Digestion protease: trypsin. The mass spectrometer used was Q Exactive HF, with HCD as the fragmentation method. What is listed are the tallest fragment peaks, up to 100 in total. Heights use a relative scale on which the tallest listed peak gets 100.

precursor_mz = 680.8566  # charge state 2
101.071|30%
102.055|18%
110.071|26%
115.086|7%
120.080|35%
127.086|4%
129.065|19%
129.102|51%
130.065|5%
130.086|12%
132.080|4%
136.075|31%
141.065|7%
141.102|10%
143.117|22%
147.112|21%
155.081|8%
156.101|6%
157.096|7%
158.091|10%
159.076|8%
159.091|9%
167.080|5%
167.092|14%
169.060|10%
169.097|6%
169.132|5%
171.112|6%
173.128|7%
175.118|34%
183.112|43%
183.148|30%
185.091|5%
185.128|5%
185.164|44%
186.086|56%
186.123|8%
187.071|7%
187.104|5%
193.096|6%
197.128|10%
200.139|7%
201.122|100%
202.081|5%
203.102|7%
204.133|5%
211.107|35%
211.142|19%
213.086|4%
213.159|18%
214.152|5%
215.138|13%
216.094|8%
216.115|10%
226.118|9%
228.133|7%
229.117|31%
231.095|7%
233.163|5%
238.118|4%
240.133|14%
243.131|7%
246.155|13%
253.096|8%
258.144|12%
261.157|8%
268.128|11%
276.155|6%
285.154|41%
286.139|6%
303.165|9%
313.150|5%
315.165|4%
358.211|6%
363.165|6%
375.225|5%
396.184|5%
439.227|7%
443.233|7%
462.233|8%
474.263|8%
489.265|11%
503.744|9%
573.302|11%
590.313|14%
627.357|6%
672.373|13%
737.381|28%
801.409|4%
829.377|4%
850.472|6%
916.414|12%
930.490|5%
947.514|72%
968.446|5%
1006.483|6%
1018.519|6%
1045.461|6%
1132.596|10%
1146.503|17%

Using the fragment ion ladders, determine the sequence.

Precursor neutral mass is 1359.699 Da (m/z 680.8566, charge state 2+).

From a start of water plus a proton (19.018), the y ions read from the C-terminal end:
y1 147.112: +128.094 = K
y2 276.155: +129.043 = E
y3 375.225: +99.070 = V
y4 489.265: +114.040 = N
y5 590.313: +101.048 = T
y6 737.381: +147.068 = F
y7 850.472: +113.091 = L/I
y8 947.514: +97.042 = P
y10 1132.596: +185.082 = a mass that would fit A + N, or G + Q
What is left from the last y ion to MH+: 228.11 = a mass that would fit D + L/I, or E + V, or M + P

b-ion ladder, read starting at the N-terminus, from a single proton (1.007):
b2 229.117: +228.110 = a mass that would fit D + L/I, or E + V, or M + P
b3 286.139: +57.022 = G

Across the two ladders, b 286.139 to the complement of y 947.514: 128.06 = Q

Result: <228.110>GQPLFTNVEK, incomplete where a mass is shown. L = Leu or Ile.

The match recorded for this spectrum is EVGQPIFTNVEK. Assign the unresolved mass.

EV accounts for the 228.110 gap (calc. 228.111).
Calculated mass 1359.703 Da; observed 1359.699 Da.

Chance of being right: 99%
Peak labels: 201.12 [a2] | 947.51 [y8] | 129.10 [y1-H2O] | 285.15 [int. VGQ] | 120.08 [immonium F] | 211.11 [b2-H2O] | 229.12 [b2] | 101.07 [immonium Q] | 737.38 [y6] | 147.11 [y1] | 102.06 [a1] | 590.31 [y5] | 672.37 [int. PIFTNV] | 130.09 [y1-NH3] | 258.14 [a3] | 573.30 [int. PIFTN] | 268.13 [b3-H2O] | 489.27 [y4] | 1132.60 [y10] | 474.26 [y8 2+] | 462.23 [int. FTNV] | 358.21 [int. PIF] | 276.16 [y2] | 286.14 [b3] | 850.47 [y7] | 363.17 [int. FTN] | 396.18 [b4-H2O] | 930.49 [y8-NH3] | 375.23 [y3] | 315.17 [int. TNV]